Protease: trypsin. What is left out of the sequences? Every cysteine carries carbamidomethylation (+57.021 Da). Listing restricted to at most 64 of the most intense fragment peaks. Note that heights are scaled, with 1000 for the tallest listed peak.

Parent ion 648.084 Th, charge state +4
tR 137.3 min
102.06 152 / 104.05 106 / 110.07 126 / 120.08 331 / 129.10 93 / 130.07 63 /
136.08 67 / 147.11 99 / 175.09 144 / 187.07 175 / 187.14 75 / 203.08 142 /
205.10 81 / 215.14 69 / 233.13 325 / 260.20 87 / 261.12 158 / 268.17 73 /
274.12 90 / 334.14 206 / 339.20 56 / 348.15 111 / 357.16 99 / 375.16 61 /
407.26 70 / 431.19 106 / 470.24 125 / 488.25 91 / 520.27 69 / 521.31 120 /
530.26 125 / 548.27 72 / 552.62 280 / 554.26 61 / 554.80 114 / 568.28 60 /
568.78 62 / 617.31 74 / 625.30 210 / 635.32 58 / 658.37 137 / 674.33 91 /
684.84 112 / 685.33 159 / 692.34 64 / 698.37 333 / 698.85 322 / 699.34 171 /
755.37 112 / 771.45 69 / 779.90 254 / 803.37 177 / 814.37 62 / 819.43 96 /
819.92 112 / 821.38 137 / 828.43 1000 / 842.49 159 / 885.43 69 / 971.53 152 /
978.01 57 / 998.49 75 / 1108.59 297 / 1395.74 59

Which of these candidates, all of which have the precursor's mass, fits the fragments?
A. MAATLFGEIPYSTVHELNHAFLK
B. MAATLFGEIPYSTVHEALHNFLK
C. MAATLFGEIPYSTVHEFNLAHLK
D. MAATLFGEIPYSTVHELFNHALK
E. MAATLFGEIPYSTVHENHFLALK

B: MAATLFGEIPYSTVHEALHNFLK. Matches (b and y ions) = 21 for A, 23 for B, 20 for C, 20 for D and 20 for E.

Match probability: 0.99
Ions assigned: 102.06: imm. E; 104.05: imm. M; 110.07: imm. H; 120.08: imm. F; 129.10: y1-H2O; 136.08: imm. Y; 147.11: y1; 175.09: a2; 187.07: internal GE; 187.14: internal TL-CO; 203.08: b2; 205.10: internal FG; 215.14: internal TL; 233.13: internal PY-CO; 260.20: y2; 261.12: internal PY; 274.12: b3; 334.14: internal FGE; 348.15: internal PYS; 357.16: b4-H2O; 407.26: y3; 470.24: b5-H2O; 488.25: b5; 520.27: y13(3+); 521.31: y4; 548.27: internal PYSTV; 552.62: y14(3+); 554.80: y9(2+); 617.31: b6-H2O; 635.32: b6; 658.37: y5; 674.33: b7-H2O; 685.33: internal PYSTVH; 692.34: b7; 698.37: y12(2+); 771.45: y6; 779.90: y13(2+); 803.37: b8-H2O; 819.43: y14-H2O(2+); 819.92: y14-NH3(2+); 821.38: b8; 828.43: y14(2+); 842.49: y7; 971.53: y8; 978.01: y17(2+); 1108.59: y9; 1395.74: y12